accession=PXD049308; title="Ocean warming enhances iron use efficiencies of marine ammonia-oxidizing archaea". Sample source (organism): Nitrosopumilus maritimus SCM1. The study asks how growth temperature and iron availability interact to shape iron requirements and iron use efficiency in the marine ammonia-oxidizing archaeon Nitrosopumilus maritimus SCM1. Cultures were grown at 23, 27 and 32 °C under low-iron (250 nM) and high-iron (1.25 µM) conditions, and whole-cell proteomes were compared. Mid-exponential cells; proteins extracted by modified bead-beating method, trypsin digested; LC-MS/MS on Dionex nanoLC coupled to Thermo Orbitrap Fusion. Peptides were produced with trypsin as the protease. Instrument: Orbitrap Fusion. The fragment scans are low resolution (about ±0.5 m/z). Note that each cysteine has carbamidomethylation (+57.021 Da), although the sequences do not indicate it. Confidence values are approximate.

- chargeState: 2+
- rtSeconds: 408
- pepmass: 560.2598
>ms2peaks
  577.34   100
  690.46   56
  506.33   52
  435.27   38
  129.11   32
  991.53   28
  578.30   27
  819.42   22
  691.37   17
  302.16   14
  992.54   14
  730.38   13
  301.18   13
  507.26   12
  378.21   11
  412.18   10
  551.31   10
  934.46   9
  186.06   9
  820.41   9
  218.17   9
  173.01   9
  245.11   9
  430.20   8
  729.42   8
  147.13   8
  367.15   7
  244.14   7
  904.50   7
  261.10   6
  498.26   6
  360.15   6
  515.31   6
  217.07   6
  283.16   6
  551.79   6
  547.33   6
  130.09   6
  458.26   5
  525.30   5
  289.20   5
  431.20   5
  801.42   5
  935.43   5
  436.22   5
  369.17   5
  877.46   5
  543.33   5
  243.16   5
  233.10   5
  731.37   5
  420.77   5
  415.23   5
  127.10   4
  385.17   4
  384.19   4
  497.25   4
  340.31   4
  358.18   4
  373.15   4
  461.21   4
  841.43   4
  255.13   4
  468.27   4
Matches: {"GAGDELAAGCAK": "99%"}
Formula: C44H74N14O18S; Calculated monoisotopic mass: 1118.5026 Da; Bond coverage: 10 of 11; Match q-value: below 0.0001; From protein: Radical SAM domain protein (Nmar_0115, A9A154); Location: 536-547
Annotation: 577.34 (y6), 690.46 (y7), 506.33 (y5), 435.27 (y4), 129.11 (b2), 991.53 (y10), 578.30 (y6 13C), 819.42 (y8), 691.37 (y7 13C), 992.54 (y10 13C), 301.18 (b4), 507.26 (y5 13C), 378.21 (y3), 412.18 (b5-18), 551.31 (parent-18^2+), 934.46 (y9), 186.06 (b3), 820.41 (y8 13C), 218.17 (y2), 430.20 (b5), 147.13 (y1), 360.15 (y3-18), 515.31 (a6), 283.16 (b4-18), 525.30 (b6-18), 289.20 (y6^2+), 801.42 (y8-18), 935.43 (y9 13C), 436.22 (y4 13C), 543.33 (b6)